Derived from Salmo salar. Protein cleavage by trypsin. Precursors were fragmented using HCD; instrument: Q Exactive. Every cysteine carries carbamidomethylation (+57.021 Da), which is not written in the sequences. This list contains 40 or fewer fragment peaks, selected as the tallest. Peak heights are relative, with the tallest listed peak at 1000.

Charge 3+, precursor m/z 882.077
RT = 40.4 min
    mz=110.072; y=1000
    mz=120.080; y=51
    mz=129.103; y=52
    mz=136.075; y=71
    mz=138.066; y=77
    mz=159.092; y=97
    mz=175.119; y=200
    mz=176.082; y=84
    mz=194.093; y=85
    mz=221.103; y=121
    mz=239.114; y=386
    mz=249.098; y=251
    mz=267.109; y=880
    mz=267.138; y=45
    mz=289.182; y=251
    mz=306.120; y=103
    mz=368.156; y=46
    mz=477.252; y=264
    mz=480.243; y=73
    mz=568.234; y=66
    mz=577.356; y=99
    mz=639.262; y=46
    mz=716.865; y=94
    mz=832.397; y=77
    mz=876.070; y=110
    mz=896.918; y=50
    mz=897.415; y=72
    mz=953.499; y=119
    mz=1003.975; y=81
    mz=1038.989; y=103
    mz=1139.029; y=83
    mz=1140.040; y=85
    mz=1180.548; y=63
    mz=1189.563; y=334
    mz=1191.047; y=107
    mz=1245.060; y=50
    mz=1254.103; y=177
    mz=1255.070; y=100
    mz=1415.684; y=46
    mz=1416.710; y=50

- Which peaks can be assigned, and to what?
  175.119 = y1, 577.356 = y4, 289.182 = y4^2, 953.499 = y7, 477.252 = y7^2, 716.865 = y12^2, 832.397 = y14^2, 896.918 = y15^2, 1038.989 = y18^2, 1139.029 = y20^2, 1189.563 = y21^2, 1254.103 = y22^2, 267.109 = b2, 368.156 = b3, 568.234 = b5, 639.262 = b6, 1415.684 = y12-NH3, 1180.548 = y21-H2O^2, 1245.060 = y22-H2O^2, 249.098 = b2-H2O, 239.114 = a2, 876.070 = parent-H2O^3, 480.243 = internal PGPLD, 110.072 = immonium H, 120.080 = immonium F, 897.415 = y15^2 iso1

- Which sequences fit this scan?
  HETAEANVECAPGPLDNFDVFRR
Confidence: high
Other possibilities: -

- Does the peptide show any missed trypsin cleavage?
  1, C-terminal to R22.

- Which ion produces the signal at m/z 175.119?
  That's y1 at m/z 175.119, in other words the last residue (R), charge 1+.

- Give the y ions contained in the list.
  y1, y4, y7, y12, y14, y15, y18, y20, y21 and y22.